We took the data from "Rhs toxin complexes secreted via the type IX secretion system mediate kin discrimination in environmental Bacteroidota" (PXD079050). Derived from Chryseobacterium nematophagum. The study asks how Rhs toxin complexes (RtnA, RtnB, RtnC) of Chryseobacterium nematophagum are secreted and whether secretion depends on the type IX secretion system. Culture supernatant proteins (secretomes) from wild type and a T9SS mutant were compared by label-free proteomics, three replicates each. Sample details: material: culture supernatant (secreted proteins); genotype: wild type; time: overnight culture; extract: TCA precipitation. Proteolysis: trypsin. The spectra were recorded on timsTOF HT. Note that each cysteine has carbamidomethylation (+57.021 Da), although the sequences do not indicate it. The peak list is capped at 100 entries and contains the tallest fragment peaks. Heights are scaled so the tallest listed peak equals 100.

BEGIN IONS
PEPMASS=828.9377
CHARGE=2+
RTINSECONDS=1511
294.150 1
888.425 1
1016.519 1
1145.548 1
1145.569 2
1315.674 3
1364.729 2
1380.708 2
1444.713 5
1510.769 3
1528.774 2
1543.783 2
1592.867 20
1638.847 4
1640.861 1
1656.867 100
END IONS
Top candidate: LVEGIEKETHQVM[Oxidation]K (probable, 90%)
Calculated monoisotopic mass: 1655.8553 Da | Mass error: +3.4 ppm | Matched intensity: 80% | Protein match: RidA family protein (D1631_01585, A0A3M7TCN2) | Observed mass: 1655.861 Da | Stretches of unproven order: G4-I5, E8-V12
Assignments: y2 294.150, y7 888.425, y8 1016.519, y9 1145.569, y11 1315.674, y12-CH4SO 1380.708, y12 1444.713, b13 1510.769, y13 1543.783, p 1656.867